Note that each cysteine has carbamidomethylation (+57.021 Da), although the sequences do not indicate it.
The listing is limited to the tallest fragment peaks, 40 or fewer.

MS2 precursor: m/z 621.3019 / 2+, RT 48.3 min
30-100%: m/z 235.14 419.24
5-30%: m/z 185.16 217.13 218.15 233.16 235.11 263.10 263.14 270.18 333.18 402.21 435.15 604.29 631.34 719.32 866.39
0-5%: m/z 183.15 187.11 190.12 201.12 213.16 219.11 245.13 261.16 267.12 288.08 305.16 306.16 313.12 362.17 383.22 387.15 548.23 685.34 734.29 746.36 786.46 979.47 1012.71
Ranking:
- YVIFDGDVDAK, probability 90%
Molecular formula: C57H84N12O19; Error: -6.7 ppm; Intensity explained: 40%; Bond coverage: 6 of 10; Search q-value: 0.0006; Protein match: Dynein heavy chain (LMXM_33_3880, E9B5I1); Species: Leishmania mexicana; Stretches of unproven order: Y1-V2, G6-V8, A10-K11
Peak annotations:
218.15,y2
333.18,y3
604.29,y6
719.32,y7
866.39,y8
979.47,y9
263.14,b2
201.12,y2-NH3
245.13,b2-H2O
235.14,a2
288.08,int. DGD
387.15,int. DGDV
435.15,int. FDGD

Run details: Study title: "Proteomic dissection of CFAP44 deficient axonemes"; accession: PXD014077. In terms of species, the sample is from Leishmania mexicana MHOM/GT/2001/U1103. Sample conditions: strain: MHOM/GT/2001/U1103 Cas9 T7; material: flagellar skeletons (axonemes) of promastigotes; genotype: parental (Cas9 T7); extract: detergent- and salt-insoluble flagellar skeleton fraction. Proteins were proteolysed with trypsin. Spectra from Q Exactive, fragmentation method HCD.